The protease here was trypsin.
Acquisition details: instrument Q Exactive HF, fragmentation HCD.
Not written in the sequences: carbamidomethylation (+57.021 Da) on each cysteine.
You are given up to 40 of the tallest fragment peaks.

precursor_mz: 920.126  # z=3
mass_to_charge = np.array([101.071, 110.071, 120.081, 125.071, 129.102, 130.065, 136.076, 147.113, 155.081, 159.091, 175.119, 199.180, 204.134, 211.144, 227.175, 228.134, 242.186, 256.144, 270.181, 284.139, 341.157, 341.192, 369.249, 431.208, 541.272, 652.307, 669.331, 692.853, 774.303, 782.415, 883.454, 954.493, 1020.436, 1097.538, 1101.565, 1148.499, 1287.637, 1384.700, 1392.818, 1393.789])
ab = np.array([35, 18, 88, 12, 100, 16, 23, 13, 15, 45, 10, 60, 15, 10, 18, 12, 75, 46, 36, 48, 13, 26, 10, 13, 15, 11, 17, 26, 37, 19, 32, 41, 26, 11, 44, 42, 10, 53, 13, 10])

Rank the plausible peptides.
* IIPGWGSSSDFVQPWFATLQAEHGK | 99%

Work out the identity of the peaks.
y1-H2O: 129.102
immonium F: 120.081
a2: 199.180
y12: 1384.700
int PW: 284.139
int PW-CO: 256.144
immonium W: 159.091
y10: 1101.565
y9: 954.493
immonium Q: 101.071
y8: 883.454
y12^2: 692.853
y3: 341.192
y7: 782.415
b2: 227.175
immonium H: 110.071
y6: 669.331
int PG: 155.081
y5: 541.272
y2: 204.134
int PWF: 431.208
y1: 147.113
int VQ: 228.134
y6-NH3: 652.307
int IP: 211.144
y11: 1287.637

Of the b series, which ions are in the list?
b2.

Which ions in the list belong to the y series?
y1, y2, y3, y5, y6, y7, y8, y9, y10, y11 and y12.

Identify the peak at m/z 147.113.
The peak at m/z 147.113 is assigned to y1, which represents the last residue (K), charge 1+.

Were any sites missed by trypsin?
No.